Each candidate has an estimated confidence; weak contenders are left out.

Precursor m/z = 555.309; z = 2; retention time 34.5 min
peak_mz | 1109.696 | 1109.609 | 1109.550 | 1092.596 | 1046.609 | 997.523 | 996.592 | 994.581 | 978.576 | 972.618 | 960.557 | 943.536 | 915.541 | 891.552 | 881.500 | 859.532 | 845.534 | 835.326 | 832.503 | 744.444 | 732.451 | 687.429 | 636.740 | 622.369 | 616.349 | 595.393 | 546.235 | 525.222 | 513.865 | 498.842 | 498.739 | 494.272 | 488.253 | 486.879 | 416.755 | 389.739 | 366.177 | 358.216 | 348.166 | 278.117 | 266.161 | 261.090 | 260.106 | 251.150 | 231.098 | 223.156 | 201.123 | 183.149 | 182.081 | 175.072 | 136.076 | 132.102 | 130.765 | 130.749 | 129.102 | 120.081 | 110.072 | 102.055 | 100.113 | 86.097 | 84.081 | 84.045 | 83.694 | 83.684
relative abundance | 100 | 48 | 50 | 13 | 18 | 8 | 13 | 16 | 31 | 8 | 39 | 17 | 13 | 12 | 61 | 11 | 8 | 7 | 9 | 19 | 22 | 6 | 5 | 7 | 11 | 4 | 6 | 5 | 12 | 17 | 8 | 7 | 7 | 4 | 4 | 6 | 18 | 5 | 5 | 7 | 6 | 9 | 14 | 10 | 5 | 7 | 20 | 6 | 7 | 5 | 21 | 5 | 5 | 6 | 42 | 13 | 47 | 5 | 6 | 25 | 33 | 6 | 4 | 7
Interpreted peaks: y7 at 881.500; p at 1109.609; H immonium at 110.072; b8 at 960.557; K-NH3 immonium at 84.081; L/I immonium at 86.097; a2 at 201.123; y6 at 744.444; b3 at 366.177; b8-NH3 at 943.536; y8 at 994.581; y2-H2O at 260.106; y5 at 616.349; y2-NH3 at 261.090; b7 at 832.503; y2 at 278.117; b4 at 494.272; y4 at 488.253; b5 at 622.369; Q-NH3 immonium at 84.045; b3-H2O at 348.166; b7++ at 416.755
Proposed peptides:
#1 DLHKKPIQM 99%
PTMs: none | Share of listed intensity explained: 44% | Backbone bonds with an ion: 7 of 8 | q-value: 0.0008 | Protein: Calmodulin-regulated spectrin-associated protein 2 (CAMSAP2, Q08AD1) | Protein's organism: Homo sapiens

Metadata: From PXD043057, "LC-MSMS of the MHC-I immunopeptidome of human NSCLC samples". Taxonomy: Homo sapiens. Sample details: material: lung tumor tissue; clinical group: non-small cell lung carcinoma; extract: MHC class I immunoprecipitation (W6/32), eluted peptides. These peptides were analyzed without prior protease digestion. Run on orbitrap.